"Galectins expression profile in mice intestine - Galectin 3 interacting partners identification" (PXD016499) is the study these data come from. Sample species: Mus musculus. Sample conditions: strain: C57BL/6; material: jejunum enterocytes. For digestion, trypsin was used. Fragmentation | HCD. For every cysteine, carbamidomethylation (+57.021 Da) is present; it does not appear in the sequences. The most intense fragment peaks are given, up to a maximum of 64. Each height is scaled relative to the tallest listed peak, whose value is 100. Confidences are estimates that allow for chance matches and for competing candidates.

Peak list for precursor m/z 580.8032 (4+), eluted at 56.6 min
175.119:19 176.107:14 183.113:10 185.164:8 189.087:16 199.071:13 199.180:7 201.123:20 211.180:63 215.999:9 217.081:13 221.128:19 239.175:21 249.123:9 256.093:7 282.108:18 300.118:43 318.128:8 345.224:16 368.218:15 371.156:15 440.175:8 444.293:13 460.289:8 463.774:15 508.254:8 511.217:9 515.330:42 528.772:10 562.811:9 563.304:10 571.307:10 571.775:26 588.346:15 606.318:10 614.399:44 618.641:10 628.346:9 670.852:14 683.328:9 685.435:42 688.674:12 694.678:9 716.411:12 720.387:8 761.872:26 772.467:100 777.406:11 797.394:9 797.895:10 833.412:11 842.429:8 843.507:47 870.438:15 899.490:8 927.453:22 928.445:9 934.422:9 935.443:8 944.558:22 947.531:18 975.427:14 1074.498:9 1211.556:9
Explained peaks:
mz,ion
175.119,y1
460.289,y4
588.346,y5
716.411,y6
670.852,y11^2+
720.387,y12^2+
777.406,y13^2+
870.438,y15^2+
927.453,y16^2+
618.641,y16^3+
694.678,y18^3+
239.175,b2
368.218,b3
833.412,y14-NH3^2+
211.180,a2
Rank 1: [Delta:H(2)C(2)]-LVEVNGENVEKETHQQVVSR, favoured, 80%
Neutral mass: 2319.184 Da